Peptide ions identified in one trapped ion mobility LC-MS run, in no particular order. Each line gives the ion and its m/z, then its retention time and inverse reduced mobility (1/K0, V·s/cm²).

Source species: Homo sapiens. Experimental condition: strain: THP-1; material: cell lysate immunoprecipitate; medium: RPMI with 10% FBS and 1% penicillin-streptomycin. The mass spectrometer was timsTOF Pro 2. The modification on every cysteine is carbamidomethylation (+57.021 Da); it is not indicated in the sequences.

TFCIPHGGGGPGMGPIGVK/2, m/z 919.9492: 44.1 min, 1/K0 1.092